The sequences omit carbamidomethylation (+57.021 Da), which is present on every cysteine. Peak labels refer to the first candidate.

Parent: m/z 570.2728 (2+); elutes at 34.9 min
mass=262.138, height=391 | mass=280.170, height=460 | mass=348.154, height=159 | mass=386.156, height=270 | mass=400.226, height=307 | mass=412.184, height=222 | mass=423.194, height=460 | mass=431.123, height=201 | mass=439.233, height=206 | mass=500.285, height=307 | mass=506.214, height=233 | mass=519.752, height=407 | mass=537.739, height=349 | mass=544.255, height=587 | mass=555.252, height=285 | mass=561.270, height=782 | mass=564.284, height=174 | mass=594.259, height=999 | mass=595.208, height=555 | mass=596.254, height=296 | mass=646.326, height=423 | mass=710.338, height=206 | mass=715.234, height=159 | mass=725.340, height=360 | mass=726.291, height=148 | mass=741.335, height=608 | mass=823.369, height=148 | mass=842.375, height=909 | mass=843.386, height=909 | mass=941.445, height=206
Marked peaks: [(262.138, "y2 +DK"), (594.259, "y5 +SNM"), (741.335, "y6 +F"), (842.375, "y7 +T"), (941.445, "y8 +V"), (519.752, "y9²⁺ +P"), (280.170, "b3-H2O"), (561.270, "prec-H2O²⁺"), (646.326, "int(PVTFSN)")]
Peptide call: TPVTFSNMDK
Estimated probability: 99%
Mods: none
Molecular formula: C49H78N12O17S
Order not fixed by the main ion series: S6-M8, D9-K10

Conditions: The biological source of the sample is Flavobacterium johnsoniae. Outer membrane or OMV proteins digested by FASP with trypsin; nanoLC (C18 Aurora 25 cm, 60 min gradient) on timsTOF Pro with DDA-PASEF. Recorded for this sample: medium: CYE medium. Cleavage enzyme: trypsin. Measurements were performed with timsTOF Pro as the instrument.